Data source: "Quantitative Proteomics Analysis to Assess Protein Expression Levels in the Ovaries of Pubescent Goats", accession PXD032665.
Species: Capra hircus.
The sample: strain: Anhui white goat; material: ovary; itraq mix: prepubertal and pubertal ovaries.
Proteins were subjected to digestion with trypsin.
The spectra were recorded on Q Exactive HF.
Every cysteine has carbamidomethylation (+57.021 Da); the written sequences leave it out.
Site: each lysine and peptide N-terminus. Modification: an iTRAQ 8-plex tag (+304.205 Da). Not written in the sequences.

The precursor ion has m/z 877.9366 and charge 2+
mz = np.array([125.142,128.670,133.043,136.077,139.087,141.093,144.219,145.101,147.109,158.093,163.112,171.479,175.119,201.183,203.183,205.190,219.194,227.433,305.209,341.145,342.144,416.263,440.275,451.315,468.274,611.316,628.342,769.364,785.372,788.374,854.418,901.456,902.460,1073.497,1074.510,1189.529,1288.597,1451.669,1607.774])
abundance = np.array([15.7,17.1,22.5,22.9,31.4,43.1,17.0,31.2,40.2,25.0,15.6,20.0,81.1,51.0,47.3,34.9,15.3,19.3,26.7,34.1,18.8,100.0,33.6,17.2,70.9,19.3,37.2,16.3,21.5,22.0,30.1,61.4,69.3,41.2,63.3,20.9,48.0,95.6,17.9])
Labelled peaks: {"y1": 175.119, "y3": 416.263, "y5": 628.342, "y6": 788.374, "y7": 901.456, "y9": 1073.497, "b1": 468.274, "b5": 854.418, "y1-17": 158.093, "y5-17": 611.316, "a1": 440.275, "PDQ internal": 341.145, "C(cam) immonium": 133.043, "Y immonium": 136.077, "y7+i": 902.460}
Best candidate: YVDGDLCPDQIR
Estimated confidence: firm
Modified residues: only the fixed ones | Calculated monoisotopic mass: 1753.8612 Da | Precursor mass error: -1.4 ppm | Bond coverage: 7 of 11 | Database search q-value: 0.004 | Precursor neutral mass: 1753.859 Da